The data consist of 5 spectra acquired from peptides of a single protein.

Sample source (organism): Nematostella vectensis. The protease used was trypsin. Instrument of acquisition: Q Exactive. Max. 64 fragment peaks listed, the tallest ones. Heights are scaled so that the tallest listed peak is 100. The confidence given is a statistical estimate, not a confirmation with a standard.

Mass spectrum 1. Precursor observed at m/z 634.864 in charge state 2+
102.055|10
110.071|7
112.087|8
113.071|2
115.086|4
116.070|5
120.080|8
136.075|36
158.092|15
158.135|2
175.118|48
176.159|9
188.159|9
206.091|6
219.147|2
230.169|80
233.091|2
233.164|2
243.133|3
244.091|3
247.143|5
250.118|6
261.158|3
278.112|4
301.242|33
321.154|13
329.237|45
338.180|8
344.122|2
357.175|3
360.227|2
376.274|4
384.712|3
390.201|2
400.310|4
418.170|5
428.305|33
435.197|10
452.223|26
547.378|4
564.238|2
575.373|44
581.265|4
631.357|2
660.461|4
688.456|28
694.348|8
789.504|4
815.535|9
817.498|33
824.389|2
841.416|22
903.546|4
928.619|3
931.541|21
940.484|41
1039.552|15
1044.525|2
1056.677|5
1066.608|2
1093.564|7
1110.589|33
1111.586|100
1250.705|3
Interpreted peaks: 230.169 [whole tag], 175.118 [y1], 329.237 [b1], 575.373 [b3], 940.484 [y7], 136.075 [Y immonium], 301.242 [a1], 428.305 [b2], 817.498 [b5], 688.456 [b4], 452.223 [y3], 841.416 [y6], 931.541 [b6], 158.092 [y1-17], 321.154 [y2-17], 435.197 [y3-17], 102.055 [E immonium], 112.087 [R-17 immonium], 338.180 [y2], 694.348 [y5], 120.080 [F immonium], 250.118 [NY-28 internal], 247.143 [VF internal], 789.504 [a5], 547.378 [a3], 581.265 [y4], 400.310 [a2], 660.461 [a4], 903.546 [a6], 278.112 [NY internal], 243.133 [LE internal], 261.158 [FL internal], 244.091 [EN internal], 357.175 [LEN internal], 233.164 [FL-28 internal], 824.389 [y6-17], 390.201 [FLE internal], 360.227 [VFL internal], 564.238 [y4-17], 219.147 [VF-28 internal]
Call: (tmt)-VVFLENYR
Match confidence: 99%

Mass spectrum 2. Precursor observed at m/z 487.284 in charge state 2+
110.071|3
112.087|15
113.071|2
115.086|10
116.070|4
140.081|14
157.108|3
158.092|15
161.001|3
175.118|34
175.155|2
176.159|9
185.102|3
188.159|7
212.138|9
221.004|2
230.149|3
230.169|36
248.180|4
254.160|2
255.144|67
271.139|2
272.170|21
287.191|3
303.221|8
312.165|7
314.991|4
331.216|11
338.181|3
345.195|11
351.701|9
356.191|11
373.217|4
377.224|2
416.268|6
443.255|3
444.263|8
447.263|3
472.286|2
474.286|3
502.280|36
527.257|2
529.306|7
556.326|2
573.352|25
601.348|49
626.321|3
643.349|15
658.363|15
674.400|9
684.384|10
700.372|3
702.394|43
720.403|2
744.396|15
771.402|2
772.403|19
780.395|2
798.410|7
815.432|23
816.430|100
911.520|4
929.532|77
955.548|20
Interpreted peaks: 255.144 [y2-17], 601.348 [b4], 702.394 [b5], 230.169 [whole tag], 502.280 [b3], 175.118 [y1], 573.352 [a4], 272.170 [y2], 112.087 [R-17 immonium], 643.349 [y6], 158.092 [y1-17], 331.216 [b1], 356.191 [y3-17], 684.384 [b5-18], 674.400 [a5], 303.221 [a1], 529.306 [y5], 373.217 [y3], 157.108 [y1-18], 626.321 [y6-17], 474.286 [a3], 271.139 [NGV internal], 254.160 [y2-18], 472.286 [y4]
Call: (tmt)-TNGVTPR
Match confidence: 99%

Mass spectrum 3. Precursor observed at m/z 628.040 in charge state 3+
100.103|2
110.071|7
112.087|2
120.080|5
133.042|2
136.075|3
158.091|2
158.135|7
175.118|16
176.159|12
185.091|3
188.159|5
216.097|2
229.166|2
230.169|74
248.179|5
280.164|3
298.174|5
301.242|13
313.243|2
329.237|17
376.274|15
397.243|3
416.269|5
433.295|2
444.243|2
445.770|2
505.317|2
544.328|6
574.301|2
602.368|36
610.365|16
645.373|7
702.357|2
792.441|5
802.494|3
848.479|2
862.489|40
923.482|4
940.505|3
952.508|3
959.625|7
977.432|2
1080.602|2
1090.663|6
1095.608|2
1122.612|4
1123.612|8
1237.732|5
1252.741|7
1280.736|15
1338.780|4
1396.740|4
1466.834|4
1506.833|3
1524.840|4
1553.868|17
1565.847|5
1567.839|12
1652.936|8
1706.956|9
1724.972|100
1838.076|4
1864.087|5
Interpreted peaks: 230.169 [whole tag], 602.368 [y3], 1553.868 [y9], 329.237 [b1], 610.365 [y6-18^2], 1280.736 [b7], 376.274 [y1], 301.242 [a1], 959.625 [y4], 645.373 [b4], 1252.741 [a7], 544.328 [b3], 1090.663 [y5], 416.269 [b2], 120.080 [F immonium], 792.441 [b5], 1237.732 [y6], 1466.834 [y8], 923.482 [b6], 1338.780 [y7], 1506.833 [b9], 505.317 [y2]
Call: (tmt)-VSQTFMK(tmt)PEK(tmt)
Match confidence: 99%

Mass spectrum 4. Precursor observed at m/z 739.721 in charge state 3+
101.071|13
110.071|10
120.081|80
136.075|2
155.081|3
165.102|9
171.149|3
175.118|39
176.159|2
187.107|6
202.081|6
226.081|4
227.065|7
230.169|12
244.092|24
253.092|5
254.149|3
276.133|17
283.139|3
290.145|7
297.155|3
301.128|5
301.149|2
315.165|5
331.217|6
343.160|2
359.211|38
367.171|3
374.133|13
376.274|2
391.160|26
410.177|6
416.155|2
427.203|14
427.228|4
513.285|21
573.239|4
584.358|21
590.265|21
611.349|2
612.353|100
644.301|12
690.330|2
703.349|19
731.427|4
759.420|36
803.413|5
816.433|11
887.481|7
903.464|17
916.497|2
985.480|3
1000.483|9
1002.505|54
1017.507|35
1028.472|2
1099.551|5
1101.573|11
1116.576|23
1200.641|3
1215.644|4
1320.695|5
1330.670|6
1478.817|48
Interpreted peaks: 612.353 [b4], 120.081 [F immonium], 1002.505 [b7], 175.118 [y1], 359.211 [b1], 759.420 [b5], 1017.507 [y8], 391.160 [FQD internal], 244.092 [QD internal], 1116.576 [y9], 513.285 [b3], 590.265 [y4], 584.358 [a4], 703.349 [y5], 276.133 [FQ internal], 903.464 [y7], 427.203 [y3], 101.071 [Q immonium], 230.169 [whole tag], 644.301 [PGVFQD internal], 1101.573 [b8], 816.433 [y6], 110.071 [H immonium], 1000.483 [y8-17], 290.145 [y2], 887.481 [b6], 410.177 [y3-17], 331.217 [a1], 1330.670 [y11], 202.081 [NS internal], 1099.551 [y9-17], 301.128 [YH internal], 315.165 [NSL internal], 253.092 [HD internal], 731.427 [a5], 1215.644 [y10], 573.239 [y4-17], 254.149 [PGV internal], 155.081 [PG internal], 283.139 [VNS-18 internal], 985.480 [b7-17], 1200.641 [b9], 297.155 [NSL-18 internal], 301.149 [VNS internal], 343.160 [QDV internal], 416.155 [YHD internal], 136.075 [Y immonium]
Call: (tmt)-EPGVFQDVVNSLLYHDR
Match confidence: 99%

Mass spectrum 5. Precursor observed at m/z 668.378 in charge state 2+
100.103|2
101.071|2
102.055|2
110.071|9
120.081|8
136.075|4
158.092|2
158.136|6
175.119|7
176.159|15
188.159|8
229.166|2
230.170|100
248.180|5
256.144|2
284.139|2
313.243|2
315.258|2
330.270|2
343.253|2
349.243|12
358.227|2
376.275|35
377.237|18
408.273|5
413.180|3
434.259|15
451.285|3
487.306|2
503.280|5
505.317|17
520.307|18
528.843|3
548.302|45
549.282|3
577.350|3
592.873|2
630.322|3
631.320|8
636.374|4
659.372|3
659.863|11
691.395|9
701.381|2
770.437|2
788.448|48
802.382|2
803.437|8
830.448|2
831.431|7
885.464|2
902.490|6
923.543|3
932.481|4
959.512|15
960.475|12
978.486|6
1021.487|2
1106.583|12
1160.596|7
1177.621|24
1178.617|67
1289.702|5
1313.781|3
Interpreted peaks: 230.170 [whole tag], 788.448 [y4], 548.302 [b3], 376.275 [y1], 520.307 [a3], 377.237 [b1], 505.317 [y2], 959.512 [y6], 434.259 [b2], 349.243 [a1], 960.475 [b6], 659.863 [prec-17^2], 691.395 [y3], 120.081 [F immonium], 803.437 [a5], 831.431 [b5], 902.490 [y5], 932.481 [a6], 413.180 [PWE internal], 659.372 [prec-18^2], 885.464 [y5-17], 102.055 [E immonium], 284.139 [PW internal], 256.144 [PW-28 internal], 487.306 [y2-18], 770.437 [y4-18]
Call: (tmt)-FGNPWEK(tmt)
Match confidence: 99%

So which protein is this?
Alpha-1,4 glucan phosphorylase (NEMVEDRAFT_v1g246875, A7SR65).

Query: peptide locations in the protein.
FGNPWEK (188-194), TNGVTPR (470-476), VVFLENYR (594-601), EPGVFQDVVNSLLYHDR (706-722), VSQTFMKPEK (739-748).

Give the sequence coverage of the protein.
Covered residues: 49/796 (6%).